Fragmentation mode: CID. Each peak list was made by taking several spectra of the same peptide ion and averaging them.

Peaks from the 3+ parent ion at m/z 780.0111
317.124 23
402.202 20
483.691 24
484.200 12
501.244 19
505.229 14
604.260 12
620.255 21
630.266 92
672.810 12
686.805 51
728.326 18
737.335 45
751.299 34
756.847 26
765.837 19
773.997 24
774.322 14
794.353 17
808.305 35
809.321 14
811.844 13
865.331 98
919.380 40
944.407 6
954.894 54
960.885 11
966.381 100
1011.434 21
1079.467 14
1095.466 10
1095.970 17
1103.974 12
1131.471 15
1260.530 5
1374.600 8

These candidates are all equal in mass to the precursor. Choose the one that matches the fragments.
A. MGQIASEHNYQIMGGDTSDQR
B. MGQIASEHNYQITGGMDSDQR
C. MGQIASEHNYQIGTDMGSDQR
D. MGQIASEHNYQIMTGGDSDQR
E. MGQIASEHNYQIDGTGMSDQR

Answer: B
Matched b and y ion counts: 15 for A, 22 for B, 17 for C, 16 for D and 16 for E.

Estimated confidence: 99%
Fragment annotation:
y9: 966.381
y8: 865.331
b11²⁺: 630.266
y17²⁺: 954.894
b12²⁺: 686.805
b13²⁺: 737.335
y16²⁺: 919.380
y7: 808.305
y6: 751.299
b14-H2O²⁺: 756.847
y9²⁺: 483.691
prec-H2O³⁺: 773.997
b3: 317.124
y5: 620.255
y18²⁺: 1011.434
b5: 501.244
b14²⁺: 765.837
b13-H2O²⁺: 728.326
y20-NH3²⁺ M+1: 1095.970
b15²⁺: 794.353
b10: 1131.471
y4: 505.229
y10: 1079.467
prec-NH3³⁺: 774.322
y7 M+1: 809.321
y20²⁺: 1103.974
y9²⁺ M+1: 484.200
y11²⁺: 604.260
b18²⁺: 960.885
y20-NH3²⁺: 1095.466